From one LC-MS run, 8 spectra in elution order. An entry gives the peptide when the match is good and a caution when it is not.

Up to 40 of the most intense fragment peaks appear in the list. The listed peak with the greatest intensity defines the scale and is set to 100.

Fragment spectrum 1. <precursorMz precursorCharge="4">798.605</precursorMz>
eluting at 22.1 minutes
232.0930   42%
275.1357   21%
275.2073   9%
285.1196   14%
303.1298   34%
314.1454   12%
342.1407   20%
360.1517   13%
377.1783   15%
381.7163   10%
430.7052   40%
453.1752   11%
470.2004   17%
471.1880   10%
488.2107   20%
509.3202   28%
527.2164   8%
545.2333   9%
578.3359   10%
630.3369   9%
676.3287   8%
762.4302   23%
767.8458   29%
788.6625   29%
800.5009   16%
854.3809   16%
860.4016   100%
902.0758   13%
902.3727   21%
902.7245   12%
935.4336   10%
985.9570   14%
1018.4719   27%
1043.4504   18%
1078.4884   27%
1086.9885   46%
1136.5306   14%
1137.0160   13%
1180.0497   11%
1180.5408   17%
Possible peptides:
#1 SSGAGQGSSNSVSDTGAHGVQGSSAGTPSS[Phospho]PHKK (0.85)
#2 none of these (0.15)
Intensity explained: 69%; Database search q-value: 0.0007; From protein: Histone-lysine N-methyltransferase SETD5 (Setd5, Q5XJV7); Position in protein: 1095-1128
Fragment ions: 232.0930 (b3), 275.1357 (a4), 275.2073 (y2), 285.1196 (b4-H2O), 303.1298 (b4), 314.1454 (internal GAGQ), 342.1407 (b5-H2O), 360.1517 (b5), 381.7163 (y7-H3PO4^2), 430.7052 (y7^2), 470.2004 (b6-H2O), 471.1880 (b6-NH3), 488.2107 (b6), 509.3202 (y4), 527.2164 (b7-H2O), 545.2333 (b7), 578.3359 (y5-H3PO4), 762.4302 (y7-H3PO4), 860.4016 (y7), 902.0758 (y28^3), 935.4336 (y19^2), 985.9570 (y20^2), 1018.4719 (y9), 1086.9885 (y22^2), 1136.5306 (y23^2)

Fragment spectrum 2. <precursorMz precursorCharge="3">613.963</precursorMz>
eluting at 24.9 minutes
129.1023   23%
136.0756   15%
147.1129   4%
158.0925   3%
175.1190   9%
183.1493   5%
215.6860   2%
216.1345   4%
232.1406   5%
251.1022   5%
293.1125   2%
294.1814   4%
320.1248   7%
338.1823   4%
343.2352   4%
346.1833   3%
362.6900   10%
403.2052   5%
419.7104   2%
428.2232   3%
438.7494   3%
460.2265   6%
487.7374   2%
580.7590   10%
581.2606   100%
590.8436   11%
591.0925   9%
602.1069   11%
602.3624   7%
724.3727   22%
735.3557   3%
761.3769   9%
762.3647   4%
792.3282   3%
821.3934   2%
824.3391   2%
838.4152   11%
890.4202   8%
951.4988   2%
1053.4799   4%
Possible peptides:
#1 TSKPGS[Phospho]PGPINPAQSHGK (0.75)
#2 none of these (0.25)
Fragment ions: 129.1023 (y1-H2O), 147.1129 (y1), 362.6900 (y7^2), 419.7104 (y8^2), 428.2232 (y4), 724.3727 (y7), 792.3282 (b8), 821.3934 (y8-NH3), 838.4152 (y8), 951.4988 (y9)

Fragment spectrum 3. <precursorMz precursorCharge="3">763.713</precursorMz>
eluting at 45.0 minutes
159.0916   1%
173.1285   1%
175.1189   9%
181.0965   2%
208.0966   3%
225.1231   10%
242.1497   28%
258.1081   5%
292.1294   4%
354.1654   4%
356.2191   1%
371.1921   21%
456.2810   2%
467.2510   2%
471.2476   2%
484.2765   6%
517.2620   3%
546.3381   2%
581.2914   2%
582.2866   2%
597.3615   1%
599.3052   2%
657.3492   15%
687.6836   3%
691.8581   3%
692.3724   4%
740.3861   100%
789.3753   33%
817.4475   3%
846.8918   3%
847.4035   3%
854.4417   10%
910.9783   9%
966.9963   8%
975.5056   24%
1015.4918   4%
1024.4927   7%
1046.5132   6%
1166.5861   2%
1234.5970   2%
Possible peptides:
#1 LQELLDPS[Phospho]PQRDSQAVKER (0.95)
Intensity explained: 86%; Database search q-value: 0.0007; From protein: Zinc finger protein 263 (Znf263, Q8CF60); Position in protein: 173-191
Fragment ions: 175.1189 (y1), 225.1231 (b2-NH3), 242.1497 (b2), 258.1081 (internal QE), 354.1654 (b3-NH3), 356.2191 (internal ELL), 371.1921 (b3), 456.2810 (a4), 467.2510 (b4-NH3), 471.2476 (internal ELLD), 484.2765 (b4), 597.3615 (b5), 657.3492 (y11^2), 691.8581 (y12-H3PO4^2), 740.3861 (y13-H3PO4^2), 789.3753 (y13^2), 817.4475 (y7), 846.8918 (y14^2), 854.4417 (y15-H3PO4^2), 910.9783 (y16-H3PO4^2), 975.5056 (b9-H3PO4), 1015.4918 (y17-H2O^2), 1024.4927 (y17^2)

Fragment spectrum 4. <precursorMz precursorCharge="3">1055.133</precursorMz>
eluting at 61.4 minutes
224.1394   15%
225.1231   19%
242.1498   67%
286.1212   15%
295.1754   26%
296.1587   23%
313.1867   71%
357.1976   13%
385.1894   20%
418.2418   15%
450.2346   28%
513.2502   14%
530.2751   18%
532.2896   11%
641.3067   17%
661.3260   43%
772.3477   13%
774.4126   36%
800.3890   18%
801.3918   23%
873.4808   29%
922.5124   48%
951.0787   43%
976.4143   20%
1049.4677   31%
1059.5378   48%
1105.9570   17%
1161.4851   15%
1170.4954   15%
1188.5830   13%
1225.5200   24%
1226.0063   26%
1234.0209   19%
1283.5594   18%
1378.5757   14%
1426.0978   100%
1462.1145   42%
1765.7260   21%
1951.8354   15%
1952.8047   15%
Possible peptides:
#1 QLAPGMVQQM[Oxidation]QSVCSD[Dehydrated]CNGEGEVINEKDR (0.10)
#2 QLAPGMVQQM[Oxidation]QS[Dehydrated]VCSDCNGEGEVINEKDR (0.10)
#3 QLAPGMVQQM[Oxidation]QSVCS[Dehydrated]DCNGEGEVINEKDR (0.10)
#4 none of these (0.70)
The site of the modification is ambiguous.
Fragment ions for the first candidate: 224.1394 (b2-H2O), 225.1231 (b2-NH3), 242.1498 (b2), 286.1212 (internal PGM), 295.1754 (b3-H2O), 296.1587 (b3-NH3), 313.1867 (b3), 385.1894 (internal PGMV), 418.2418 (y3), 450.2346 (b5-NH3), 513.2502 (internal PGMVQ), 530.2751 (y9^2), 641.3067 (internal PGMVQQ), 661.3260 (y5), 774.4126 (y6), 873.4808 (y7), 951.0787 (y26^3), 1049.4677 (precursor-NH3^3), 1059.5378 (y9), 1105.9570 (y20^2), 1161.4851 (y21-NH3^2), 1188.5830 (y10), 1225.5200 (y22-NH3^2), 1234.0209 (y22^2), 1283.5594 (y23^2), 1426.0978 (y26^2)

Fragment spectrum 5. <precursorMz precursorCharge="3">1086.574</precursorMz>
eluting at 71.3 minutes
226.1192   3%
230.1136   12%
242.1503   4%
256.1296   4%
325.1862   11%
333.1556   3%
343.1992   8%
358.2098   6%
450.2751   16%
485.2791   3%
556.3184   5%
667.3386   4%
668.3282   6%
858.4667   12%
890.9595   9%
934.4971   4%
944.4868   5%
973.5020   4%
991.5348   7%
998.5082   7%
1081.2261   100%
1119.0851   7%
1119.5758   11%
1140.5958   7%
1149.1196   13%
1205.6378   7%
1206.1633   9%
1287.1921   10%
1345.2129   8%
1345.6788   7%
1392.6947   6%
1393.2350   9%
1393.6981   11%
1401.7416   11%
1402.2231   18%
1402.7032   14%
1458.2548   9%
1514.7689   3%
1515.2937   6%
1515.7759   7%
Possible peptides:
#1 QTILNDYITSQQMQVNLRPDVTR[Methyl]GLSPR (0.30)
#2 none of these (0.70)
Fragment ions: 230.1136 (b2), 325.1862 (b3-H2O), 343.1992 (b3), 450.2751 (y8^2), 556.3184 (y10^2), 667.3386 (b6-H2O), 668.3282 (b6-NH3), 944.4868 (b8-NH3), 1140.5958 (y20-NH3^2), 1149.1196 (y20^2), 1205.6378 (y21^2), 1287.1921 (y22^2), 1392.6947 (y24-H2O^2), 1393.6981 (b24^2), 1401.7416 (y24^2), 1458.2548 (y25^2)

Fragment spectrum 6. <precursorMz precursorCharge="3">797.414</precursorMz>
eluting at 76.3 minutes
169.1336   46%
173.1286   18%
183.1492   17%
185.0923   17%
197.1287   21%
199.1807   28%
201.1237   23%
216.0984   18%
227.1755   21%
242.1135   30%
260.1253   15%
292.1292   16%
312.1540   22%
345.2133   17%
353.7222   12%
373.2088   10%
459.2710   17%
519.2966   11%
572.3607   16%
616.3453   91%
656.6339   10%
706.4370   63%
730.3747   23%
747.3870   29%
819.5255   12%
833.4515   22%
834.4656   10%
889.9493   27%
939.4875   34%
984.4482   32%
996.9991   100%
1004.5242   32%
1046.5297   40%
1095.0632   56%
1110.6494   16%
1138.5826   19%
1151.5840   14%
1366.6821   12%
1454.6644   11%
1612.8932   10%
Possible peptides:
#1 ISPVDVNSRPSSCLTNFLLNGR at M+1 (0.90)
Intensity explained: 40%; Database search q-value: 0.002; From protein: Integrator complex subunit 13 (IntS13, Q8QZV7); Position in protein: 337-358
Fragment ions: 173.1286 (a2), 201.1237 (b2), 312.1540 (internal PVD), 459.2710 (y4), 572.3607 (y5), 730.3747 (y20^3), 833.4515 (y7), 889.9493 (y16^2), 939.4875 (y17^2), 996.9991 (y18^2), 1046.5297 (y19^2), 1095.0632 (y20^2), 1138.5826 (y21^2)

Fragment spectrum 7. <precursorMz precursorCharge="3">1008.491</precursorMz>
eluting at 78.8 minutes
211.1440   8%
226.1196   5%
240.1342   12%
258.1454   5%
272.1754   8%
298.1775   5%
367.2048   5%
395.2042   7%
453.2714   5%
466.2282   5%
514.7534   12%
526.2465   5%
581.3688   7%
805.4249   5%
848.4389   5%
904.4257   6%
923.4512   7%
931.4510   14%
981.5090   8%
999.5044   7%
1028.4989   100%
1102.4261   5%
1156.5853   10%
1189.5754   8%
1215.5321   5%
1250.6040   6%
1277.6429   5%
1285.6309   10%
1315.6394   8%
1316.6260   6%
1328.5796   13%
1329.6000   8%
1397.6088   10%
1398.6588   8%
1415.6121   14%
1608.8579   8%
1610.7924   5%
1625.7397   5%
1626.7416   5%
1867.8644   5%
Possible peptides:
#1 SVAHM[Oxidation]CVE[Dehydrated]CGSLLSPLLEKPPPSWSAMR (0.20)
#2 SVAHM[Oxidation]CVECGS[Dehydrated]LLSPLLEKPPPSWSAMR (0.15)
#3 none of these (0.65)
The site of the modification is ambiguous.
Fragment ions for the first candidate: 211.1440 (internal PL), 240.1342 (b3-H2O), 258.1454 (b3), 298.1775 (internal LSP), 395.2042 (b4), 453.2714 (internal PLLE), 466.2282 (y8^2), 514.7534 (y9^2), 581.3688 (internal PLLEK), 848.4389 (y15^2), 931.4510 (y8), 1028.4989 (y9), 1102.4261 (b11), 1156.5853 (y10), 1285.6309 (y11), 1315.6394 (b25-NH3^2), 1328.5796 (b13), 1397.6088 (b14-H2O), 1415.6121 (b14), 1608.8579 (y14), 1625.7397 (b16), 1626.7416 (b16 iso1), 1867.8644 (b18)

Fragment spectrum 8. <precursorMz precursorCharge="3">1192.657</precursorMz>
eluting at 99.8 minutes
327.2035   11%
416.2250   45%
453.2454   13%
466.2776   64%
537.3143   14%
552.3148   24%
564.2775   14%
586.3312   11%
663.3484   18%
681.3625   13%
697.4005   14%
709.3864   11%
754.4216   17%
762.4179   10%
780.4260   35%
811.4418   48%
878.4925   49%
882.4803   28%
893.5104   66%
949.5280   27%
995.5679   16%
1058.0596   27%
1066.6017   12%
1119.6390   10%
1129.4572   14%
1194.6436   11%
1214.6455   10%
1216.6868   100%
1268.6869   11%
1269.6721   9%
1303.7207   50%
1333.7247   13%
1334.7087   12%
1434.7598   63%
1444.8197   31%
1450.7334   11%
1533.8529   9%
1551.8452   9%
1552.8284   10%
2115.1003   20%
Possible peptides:
#1 AIALGEGPALP[Oxidation]AGVQVPTGPQTVMSPGLAPMLAPPPR at M+1 (0.70)
#2 AIALGEGPALPAGVQVPTGPQTVM[Oxidation]SPGLAPMLAPPPR at M+1 (0.10)
#3 AIALGEGPALPAGVQVP[Oxidation]TGPQTVMSPGLAPMLAPPPR at M+1 (0.05)
#4 AIALGEGPALPAGVQVPTGP[Oxidation]QTVMSPGLAPMLAPPPR at M+1 (0.05)
The site of the modification is ambiguous.
From protein: Sal-like protein 3 (Sall3, Q62255); Position in protein: 1091-1127
Fragment ions for the first candidate: 327.2035 (internal VQV), 466.2776 (y4), 537.3143 (y5), 709.3864 (b8), 762.4179 (b9-H2O), 780.4260 (b9), 878.4925 (y8), 893.5104 (b10), 949.5280 (y9), 1058.0596 (y21^2), 1119.6390 (y11), 1216.6868 (y12), 1303.7207 (y13), 1434.7598 (y14), 2115.1003 (y21)

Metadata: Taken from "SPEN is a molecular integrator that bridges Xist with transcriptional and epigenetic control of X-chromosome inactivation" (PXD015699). The sample was obtained from Mus musculus. The peptides come from proteins digested with trypsin. Instrument used: Q Exactive HF-X. Fragmentation used: HCD.